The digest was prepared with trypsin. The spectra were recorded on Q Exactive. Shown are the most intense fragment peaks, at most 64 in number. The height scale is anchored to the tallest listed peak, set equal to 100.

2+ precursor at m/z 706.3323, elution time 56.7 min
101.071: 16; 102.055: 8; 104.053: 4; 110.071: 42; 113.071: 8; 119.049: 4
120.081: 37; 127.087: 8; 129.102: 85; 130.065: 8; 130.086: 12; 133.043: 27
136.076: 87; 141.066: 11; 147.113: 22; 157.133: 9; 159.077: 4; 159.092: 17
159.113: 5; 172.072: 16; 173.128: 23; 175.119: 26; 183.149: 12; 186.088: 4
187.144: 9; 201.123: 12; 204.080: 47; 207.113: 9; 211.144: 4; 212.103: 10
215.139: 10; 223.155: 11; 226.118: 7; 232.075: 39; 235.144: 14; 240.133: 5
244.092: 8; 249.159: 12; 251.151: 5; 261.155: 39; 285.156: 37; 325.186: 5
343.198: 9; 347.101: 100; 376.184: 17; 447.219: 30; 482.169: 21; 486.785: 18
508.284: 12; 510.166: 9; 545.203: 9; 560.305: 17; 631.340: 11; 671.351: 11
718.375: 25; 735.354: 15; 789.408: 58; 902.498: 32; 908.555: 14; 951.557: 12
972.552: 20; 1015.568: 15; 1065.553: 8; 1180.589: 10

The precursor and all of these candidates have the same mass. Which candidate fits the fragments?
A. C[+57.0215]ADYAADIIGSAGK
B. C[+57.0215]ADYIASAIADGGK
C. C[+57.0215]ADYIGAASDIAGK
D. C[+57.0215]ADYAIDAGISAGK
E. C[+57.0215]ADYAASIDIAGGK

B fits best. The number of matched b and y ions is 7 for A, 14 for B, 8 for C, 8 for D and 9 for E.

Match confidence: 99%
Marked peaks:
* 129.102 = y1-H2O
* 130.086 = y1-NH3
* 133.043 = a1
* 136.076 = imm Y
* 141.066 = AS-H2O internal
* 147.113 = y1
* 159.077 = AS internal
* 204.080 = a2
* 232.075 = b2
* 244.092 = ADG internal
* 261.155 = y3
* 343.198 = IASA internal
* 347.101 = b3
* 376.184 = y4
* 447.219 = y5
* 482.169 = a4
* 510.166 = b4
* 560.305 = y6
* 631.340 = y7
* 718.375 = y8
* 789.408 = y9
* 902.498 = y10
* 1065.553 = y11
* 1180.589 = y12